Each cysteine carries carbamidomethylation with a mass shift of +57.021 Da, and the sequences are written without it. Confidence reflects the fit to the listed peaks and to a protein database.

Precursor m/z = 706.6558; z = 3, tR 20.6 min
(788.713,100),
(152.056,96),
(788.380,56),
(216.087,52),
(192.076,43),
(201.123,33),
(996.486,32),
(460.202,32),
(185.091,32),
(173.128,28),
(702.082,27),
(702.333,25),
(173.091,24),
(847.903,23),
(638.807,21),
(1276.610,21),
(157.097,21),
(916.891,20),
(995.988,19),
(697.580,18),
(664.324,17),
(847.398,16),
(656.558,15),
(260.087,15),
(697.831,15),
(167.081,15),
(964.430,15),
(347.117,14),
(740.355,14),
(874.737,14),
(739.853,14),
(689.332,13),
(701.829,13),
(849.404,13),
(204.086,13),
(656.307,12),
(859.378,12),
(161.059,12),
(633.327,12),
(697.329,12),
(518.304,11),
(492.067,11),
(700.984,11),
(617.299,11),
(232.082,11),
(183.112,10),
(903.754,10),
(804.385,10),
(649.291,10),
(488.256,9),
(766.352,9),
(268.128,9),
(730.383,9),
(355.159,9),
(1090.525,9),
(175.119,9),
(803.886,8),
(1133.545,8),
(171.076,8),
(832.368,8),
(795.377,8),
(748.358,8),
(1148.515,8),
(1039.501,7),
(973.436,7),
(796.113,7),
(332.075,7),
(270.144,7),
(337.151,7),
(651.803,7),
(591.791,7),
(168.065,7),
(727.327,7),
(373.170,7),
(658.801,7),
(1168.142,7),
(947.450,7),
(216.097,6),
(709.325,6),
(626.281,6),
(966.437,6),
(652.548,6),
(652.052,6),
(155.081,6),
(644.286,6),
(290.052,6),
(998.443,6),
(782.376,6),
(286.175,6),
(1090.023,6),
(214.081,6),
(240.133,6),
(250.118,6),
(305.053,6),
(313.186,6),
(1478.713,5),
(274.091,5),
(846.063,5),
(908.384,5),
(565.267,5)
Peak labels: {"b2-H2O": 155.081, "b2": 173.091, "y1": 175.119, "b3": 286.175, "y4": 488.256, "y5": 617.299, "y17³⁺": 649.291, "y11²⁺": 658.801, "precursor-NH3³⁺": 700.984, "y12²⁺": 709.325, "y6": 730.383, "y13²⁺": 766.352, "y15²⁺": 859.378, "y16-NH3²⁺": 908.384, "y16²⁺": 916.891, "y17-H2O²⁺": 964.430, "y17²⁺": 973.436}
Candidate sequences:
* TAIDGENTSNM(+15.99)THLEAQNR - 0.90
Elemental formula: C83H136N28O35S
Backbone bonds with an ion: 10 of 18

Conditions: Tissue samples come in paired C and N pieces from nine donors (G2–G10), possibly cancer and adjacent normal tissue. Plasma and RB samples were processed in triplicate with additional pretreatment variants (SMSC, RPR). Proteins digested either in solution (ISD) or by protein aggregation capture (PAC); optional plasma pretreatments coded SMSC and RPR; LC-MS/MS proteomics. Digestion enzyme: trypsin. Fragmentation: HCD.